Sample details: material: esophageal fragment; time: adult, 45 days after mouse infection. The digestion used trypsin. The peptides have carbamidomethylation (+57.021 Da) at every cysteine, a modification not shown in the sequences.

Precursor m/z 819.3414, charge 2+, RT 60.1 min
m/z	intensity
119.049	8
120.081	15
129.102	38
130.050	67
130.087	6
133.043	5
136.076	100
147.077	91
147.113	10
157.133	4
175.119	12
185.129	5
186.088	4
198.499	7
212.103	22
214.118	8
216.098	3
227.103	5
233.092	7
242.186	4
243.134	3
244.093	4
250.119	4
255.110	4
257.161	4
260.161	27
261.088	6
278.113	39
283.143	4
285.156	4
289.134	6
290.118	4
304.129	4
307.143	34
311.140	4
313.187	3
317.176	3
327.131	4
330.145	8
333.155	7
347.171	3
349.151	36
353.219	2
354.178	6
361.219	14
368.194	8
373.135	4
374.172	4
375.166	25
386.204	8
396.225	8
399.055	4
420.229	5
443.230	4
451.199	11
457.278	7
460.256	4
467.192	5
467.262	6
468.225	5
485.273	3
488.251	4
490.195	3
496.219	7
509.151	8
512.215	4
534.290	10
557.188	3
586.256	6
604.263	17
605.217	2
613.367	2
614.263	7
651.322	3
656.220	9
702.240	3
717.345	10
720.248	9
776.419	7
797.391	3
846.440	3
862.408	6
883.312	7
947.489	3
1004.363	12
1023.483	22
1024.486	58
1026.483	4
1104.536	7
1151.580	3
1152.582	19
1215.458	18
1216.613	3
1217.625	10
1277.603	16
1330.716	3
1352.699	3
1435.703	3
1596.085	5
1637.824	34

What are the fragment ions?
147.077: y(1) +Q
260.161: y(2) +I
278.113: b(2) +YN
349.151: b(3) +A
496.219: b(4) +F
1004.363: b(8)
1215.458: b(10) +PN
130.050: y(1)-NH3
243.134: y(2)-NH3
261.088: b(2)-NH3
250.119: a(2)
468.225: a(4)
327.131: int(DPN)
333.155: int(NAF)
375.166: int(PNY)
488.251: int(PNYI)
490.195: int(DPNY)
509.151: int(YDDD)
120.081: imm. F
136.076: imm. Y

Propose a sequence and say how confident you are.
- YNAFYDDDPNYIQ (99%)

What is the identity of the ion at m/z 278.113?
The peak at m/z 278.113 comes from b(2), that is, the first 2 residues (YN), charge 1+.

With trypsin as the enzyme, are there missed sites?
No site was missed.

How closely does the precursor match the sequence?
We calculate m/z 819.3414, so the error is 0.0 ppm.